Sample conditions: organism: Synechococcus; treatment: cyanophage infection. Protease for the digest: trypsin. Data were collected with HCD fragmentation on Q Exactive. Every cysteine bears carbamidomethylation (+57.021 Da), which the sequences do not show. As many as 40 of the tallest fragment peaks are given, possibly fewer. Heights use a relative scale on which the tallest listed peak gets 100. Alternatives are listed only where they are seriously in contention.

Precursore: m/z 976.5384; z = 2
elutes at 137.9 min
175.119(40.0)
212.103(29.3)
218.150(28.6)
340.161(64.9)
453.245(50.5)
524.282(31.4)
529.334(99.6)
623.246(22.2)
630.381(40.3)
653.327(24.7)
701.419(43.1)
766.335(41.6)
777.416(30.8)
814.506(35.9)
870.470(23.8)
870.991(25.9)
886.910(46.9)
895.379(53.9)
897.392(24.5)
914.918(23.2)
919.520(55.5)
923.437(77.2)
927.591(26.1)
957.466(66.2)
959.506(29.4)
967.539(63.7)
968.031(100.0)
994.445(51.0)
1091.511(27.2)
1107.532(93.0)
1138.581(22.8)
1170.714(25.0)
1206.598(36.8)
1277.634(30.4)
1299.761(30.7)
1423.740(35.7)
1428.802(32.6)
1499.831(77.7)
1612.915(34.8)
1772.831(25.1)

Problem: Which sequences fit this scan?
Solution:
- NPQLAEEDKILATPTLAK	0.99

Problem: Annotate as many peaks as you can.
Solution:
212.10 b_2
218.15 y_2
340.16 b_3
453.25 b_4
524.28 b_5
529.33 y_5
630.38 y_6
653.33 b_6
701.42 y_7
814.51 y_8
870.99 y_16^2+
897.39 b_8
919.52 y_17^2+
927.59 y_9
967.54 precursor-H2O^2+
968.03 precursor-NH3^2+
1138.58 b_10
1170.71 y_11
1299.76 y_12
1423.74 b_13
1428.80 y_13
1499.83 y_14
1612.92 y_15

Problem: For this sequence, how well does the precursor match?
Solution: -0.2 ppm, based on a calculated m/z of 976.5386.

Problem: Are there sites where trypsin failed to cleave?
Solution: Yes; the enzyme missed 1, after K9.

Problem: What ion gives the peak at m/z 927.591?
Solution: The peak at m/z 927.591 comes from y_9, that is, the last 9 residues (ILATPTLAK), charge 1+.